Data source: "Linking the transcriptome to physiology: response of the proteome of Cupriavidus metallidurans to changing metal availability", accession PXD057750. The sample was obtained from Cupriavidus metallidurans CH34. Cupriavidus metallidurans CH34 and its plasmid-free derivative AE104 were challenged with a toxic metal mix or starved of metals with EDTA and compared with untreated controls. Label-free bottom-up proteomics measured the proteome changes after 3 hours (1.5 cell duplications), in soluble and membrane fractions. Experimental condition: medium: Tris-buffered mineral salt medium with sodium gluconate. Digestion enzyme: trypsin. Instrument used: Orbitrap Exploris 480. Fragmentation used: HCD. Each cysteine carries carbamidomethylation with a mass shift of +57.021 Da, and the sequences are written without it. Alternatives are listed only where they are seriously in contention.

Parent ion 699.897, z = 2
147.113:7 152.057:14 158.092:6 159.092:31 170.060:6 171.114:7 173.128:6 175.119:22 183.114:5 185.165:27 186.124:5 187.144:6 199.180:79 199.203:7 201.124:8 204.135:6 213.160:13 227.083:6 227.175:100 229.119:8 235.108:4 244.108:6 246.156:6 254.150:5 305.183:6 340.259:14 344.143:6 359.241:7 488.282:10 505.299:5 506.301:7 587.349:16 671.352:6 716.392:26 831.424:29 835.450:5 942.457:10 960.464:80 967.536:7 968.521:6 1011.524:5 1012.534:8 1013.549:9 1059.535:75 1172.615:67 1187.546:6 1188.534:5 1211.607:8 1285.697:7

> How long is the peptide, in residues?
Number of residues: 12.

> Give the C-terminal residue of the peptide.
R, that is, arginine.

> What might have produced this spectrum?
#1 ILLVEDEVELAR (confidence 0.99)

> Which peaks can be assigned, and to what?
y1	175.12
y2	246.16
y3	359.24
y4	488.28
y5	587.35
y6	716.39
y7	831.42
y8	960.46
y9	1059.54
y10	1172.62
y11	1285.70
b2	227.18
b3	340.26
y1-NH3	158.09
y8-H2O	942.46
a2	199.18
int. LV-CO	185.17
int. VE-CO	201.12
int. LV	213.16
int. VE	229.12
int. VED	344.14

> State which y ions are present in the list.
y1, y2, y3, y4, y5, y6, y7, y8, y9, y10 and y11.

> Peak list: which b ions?
b2 and b3.